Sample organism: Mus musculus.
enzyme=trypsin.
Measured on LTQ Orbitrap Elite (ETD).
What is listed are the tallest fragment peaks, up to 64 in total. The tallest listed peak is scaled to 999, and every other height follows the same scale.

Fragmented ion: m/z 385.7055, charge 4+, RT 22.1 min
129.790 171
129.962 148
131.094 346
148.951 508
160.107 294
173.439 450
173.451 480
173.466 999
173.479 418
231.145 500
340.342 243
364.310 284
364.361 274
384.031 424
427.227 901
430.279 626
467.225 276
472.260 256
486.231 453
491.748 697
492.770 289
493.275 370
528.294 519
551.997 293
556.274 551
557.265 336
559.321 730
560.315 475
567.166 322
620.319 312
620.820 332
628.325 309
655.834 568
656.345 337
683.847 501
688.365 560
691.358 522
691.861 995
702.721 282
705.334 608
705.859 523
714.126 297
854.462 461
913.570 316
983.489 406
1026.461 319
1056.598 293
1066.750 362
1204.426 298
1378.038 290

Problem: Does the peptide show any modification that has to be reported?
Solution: No modifications to list.

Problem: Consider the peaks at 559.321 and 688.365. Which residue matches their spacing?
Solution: Between the peaks lies a gap of 129.044, matching glutamate (E), for which the residue mass is 129.043.

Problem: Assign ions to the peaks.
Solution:
  131.09 z1
  160.11 c2
  231.15 c3
  427.23 z8++
  430.28 c5
  486.23 z4
  491.75 z9++
  492.77 c10++
  528.29 c11++
  556.27 z10++
  557.27 z5
  559.32 c6
  620.32 z11++
  620.82 z11++ M+1
  655.83 z12++
  688.37 c7
  691.36 z13++
  705.86 c14++
  854.46 z8+H

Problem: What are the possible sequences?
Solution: AAAAKEEAPKAEPEK (confident, 99%)

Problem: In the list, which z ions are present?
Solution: z1, z4, z5, z8, z9, z10, z11, z12 and z13.

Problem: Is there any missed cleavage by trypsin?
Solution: The missed-cleavage count is 2, with no cut after K5 and K10.

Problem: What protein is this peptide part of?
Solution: Brain acid soluble protein 1 (Basp1, Q91XV3), residues 77 to 91.

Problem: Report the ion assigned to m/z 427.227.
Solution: Assignment for m/z 427.227: z8++, i.e. the last 8 residues (APKAEPEK), charge 2+.